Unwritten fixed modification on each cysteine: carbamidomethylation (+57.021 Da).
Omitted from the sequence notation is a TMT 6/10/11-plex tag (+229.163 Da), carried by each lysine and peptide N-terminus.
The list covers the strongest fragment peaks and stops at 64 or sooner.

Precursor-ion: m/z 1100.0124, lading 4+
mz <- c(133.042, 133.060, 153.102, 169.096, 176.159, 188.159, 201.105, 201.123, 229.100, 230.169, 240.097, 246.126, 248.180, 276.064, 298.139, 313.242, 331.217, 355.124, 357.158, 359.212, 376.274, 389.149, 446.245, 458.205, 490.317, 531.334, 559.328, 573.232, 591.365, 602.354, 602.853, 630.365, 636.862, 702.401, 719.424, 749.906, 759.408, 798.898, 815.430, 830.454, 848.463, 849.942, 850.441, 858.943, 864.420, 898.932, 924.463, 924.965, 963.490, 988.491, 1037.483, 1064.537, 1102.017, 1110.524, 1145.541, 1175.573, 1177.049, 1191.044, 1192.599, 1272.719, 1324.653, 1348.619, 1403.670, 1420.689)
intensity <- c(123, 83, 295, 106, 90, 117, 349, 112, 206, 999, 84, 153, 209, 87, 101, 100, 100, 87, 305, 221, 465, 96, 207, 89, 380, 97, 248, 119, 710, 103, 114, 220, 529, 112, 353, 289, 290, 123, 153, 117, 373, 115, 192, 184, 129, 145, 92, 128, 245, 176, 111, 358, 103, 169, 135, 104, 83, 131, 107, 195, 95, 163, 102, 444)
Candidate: ESIAESKS[Phospho]PEMSMQEDCISDIAPMQTDEQTNK, 0.95 or ESIAES[Phospho]KSPEMSMQEDCISDIAPMQTDEQTNK, 0.05
Molecular formula: C169[13C]12H298N42[15N]3O70PS4
Theoretical neutral mass: 4396.0076 Da
Backbone bonds with an ion: 18 of 31
Measured neutral mass: 4396.020 Da
Stretches of unproven order: S6-K7, S8-E10, S12-Q14, E15-A22, P23-M24
Assignments (best match):
133.042	C(cam) immonium
169.096	internal-AP
201.105	internal-PM-CO
201.123	internal-SI
229.100	internal-PM
230.169	cleaved tag
276.064	internal-DC
331.217	a1
357.158	internal-PMQ
359.212	b1
376.274	y1
389.149	internal-MQE
446.245	b2
458.205	internal-PMQT
490.317	y2
531.334	a3
559.328	b3
573.232	internal-PMQTD
591.365	y3
602.354	b7++
602.853	b7++ M+1
630.365	b4
636.862	b8-H3PO4++
702.401	y4-NH3
719.424	y4
749.906	b10-H3PO4++
759.408	b5
798.898	b10++
815.430	b11-H3PO4++
830.454	y5-H2O
848.463	y5
858.943	b12-H3PO4++
864.420	b11++
898.932	b12-H2O++
924.463	b13-H3PO4++
924.965	b13-H3PO4++ M+1
963.490	y6
988.491	b14-H3PO4++
1037.483	b14++
1064.537	y7
1110.524	b16-H3PO4++
1175.573	y8-NH3
1192.599	y8
1272.719	b8-H3PO4
1403.670	y10-NH3
1420.689	y10

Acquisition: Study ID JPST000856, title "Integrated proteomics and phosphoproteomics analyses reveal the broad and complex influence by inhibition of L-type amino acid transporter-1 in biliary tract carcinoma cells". The sample is from Homo sapiens. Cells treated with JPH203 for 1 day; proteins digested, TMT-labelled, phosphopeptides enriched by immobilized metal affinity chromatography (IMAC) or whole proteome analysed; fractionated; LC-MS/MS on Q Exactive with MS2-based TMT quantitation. Experimental condition: strain: KKU-213; material: biliary tract cancer cells; extract: IMAC phosphopeptide enrichment. Digestion of the proteins employed trypsin. Data acquired on Q Exactive.